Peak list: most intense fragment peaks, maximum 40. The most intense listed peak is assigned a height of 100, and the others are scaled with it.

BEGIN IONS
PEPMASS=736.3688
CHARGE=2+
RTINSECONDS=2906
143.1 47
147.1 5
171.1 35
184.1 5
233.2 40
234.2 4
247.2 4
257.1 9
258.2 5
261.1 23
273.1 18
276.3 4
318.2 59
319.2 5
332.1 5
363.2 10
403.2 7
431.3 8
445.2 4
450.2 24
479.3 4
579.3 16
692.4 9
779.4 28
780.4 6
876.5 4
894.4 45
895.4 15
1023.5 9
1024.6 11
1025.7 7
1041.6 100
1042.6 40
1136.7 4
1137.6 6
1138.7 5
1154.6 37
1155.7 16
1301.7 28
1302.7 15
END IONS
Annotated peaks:
147.1,y_1 +K
276.3,y_2 +E
363.2,y_3 +S
450.2,y_4 +S
579.3,y_5 +E
692.4,y_6 +L
779.4,y_7 +S
894.4,y_8 +D
1041.6,y_9 +F
1154.6,y_10 +L
1301.7,y_11 +F
171.1,b_2 +AV
318.2,b_3 +F
431.3,b_4 +L
780.4,b_7 +FDS
1023.5,y_9-18
1136.7,y_10-18
1137.6,y_10-17
143.1,a_2
403.2,a_4
895.4,y_8 13C
1042.6,y_9 13C
1138.7,y_10-17 13C
1155.7,y_10 13C
1302.7,y_11 13C
Candidate: AVFLFDSLESSEK (confidence 0.99)
PTMs: none; Molecular formula: C67H102N14O23; Calculated mass: 1470.7242 Da; Intensity explained: 80%; Bond coverage: 11 of 12; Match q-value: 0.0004; Neutral mass: 1470.723 Da

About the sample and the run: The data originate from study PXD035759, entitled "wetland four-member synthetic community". Cell pellets lysed in SDS/DTT buffer at 60 °C, TCA/acetone precipitation, filter-aided sample preparation with Trypsin/LysC digestion; 2D-LC-MS/MS, label-free, on an Orbitrap instrument. The digesting enzyme was trypsin. Fragmentation was carried out by HCD, with LTQ Orbitrap Elite as the instrument. Fragment m/z values are accurate only to about 0.5.